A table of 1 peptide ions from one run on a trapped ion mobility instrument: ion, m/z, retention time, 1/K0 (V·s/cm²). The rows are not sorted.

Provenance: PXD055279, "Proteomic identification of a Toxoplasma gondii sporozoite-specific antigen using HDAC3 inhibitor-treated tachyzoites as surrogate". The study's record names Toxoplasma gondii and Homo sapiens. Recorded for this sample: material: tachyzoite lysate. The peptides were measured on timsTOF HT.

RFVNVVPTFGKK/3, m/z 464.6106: 7.5 min, 1/K0 0.791